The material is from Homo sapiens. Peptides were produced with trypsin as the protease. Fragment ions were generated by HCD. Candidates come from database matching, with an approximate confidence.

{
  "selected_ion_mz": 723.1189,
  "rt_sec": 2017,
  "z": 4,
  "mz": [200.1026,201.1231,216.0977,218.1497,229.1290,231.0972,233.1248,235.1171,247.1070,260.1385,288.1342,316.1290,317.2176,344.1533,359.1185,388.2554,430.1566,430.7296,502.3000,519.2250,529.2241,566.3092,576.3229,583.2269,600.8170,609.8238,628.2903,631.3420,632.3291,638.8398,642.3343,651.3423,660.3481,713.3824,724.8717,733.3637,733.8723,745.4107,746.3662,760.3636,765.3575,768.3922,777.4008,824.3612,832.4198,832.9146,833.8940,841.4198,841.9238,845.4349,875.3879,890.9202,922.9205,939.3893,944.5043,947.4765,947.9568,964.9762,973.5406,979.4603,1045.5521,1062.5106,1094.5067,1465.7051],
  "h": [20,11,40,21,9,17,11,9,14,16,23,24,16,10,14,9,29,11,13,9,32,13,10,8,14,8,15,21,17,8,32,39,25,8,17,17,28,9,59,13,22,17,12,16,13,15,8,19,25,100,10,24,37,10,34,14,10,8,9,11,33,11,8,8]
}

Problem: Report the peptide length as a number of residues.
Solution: 26 residues in total.

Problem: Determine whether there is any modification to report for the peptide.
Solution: Yes, the following: carbamylation on the N-terminus.

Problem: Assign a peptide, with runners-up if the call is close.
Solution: [Carbamyl]-GKPIHHFLGTSTFSQYTVVDENAVAK
Estimated confidence: firm
Not ruled out: none close

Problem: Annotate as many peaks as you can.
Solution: 218.1497 (y2); 317.2176 (y3); 388.2554 (y4); 502.3000 (y5); 631.3420 (y6); 746.3662 (y7); 845.4349 (y8); 944.5043 (y9); 1045.5521 (y10); 229.1290 (b2); 576.3229 (b5); 713.3824 (b6); 430.7296 (b7^2); 973.5406 (b8); 566.3092 (b10^2); 609.8238 (b11^2); 660.3481 (b12^2); 733.8723 (b13^2); 777.4008 (b14^2); 841.4198 (b15^2); 201.1231 (y2-NH3); 600.8170 (b11-H2O^2); 651.3423 (b12-H2O^2); 724.8717 (b13-H2O^2); 768.3922 (b14-H2O^2); 832.4198 (b15-H2O^2); 832.9146 (b15-NH3^2); 964.9762 (b17-NH3^2); 216.0977 (internal-SQ); 359.1185 (internal-DEN); 430.1566 (internal-DENA); 632.3291 (internal-PIHHF); 745.4107 (internal-PIHHFL); 841.9238 (b15^2 M+1)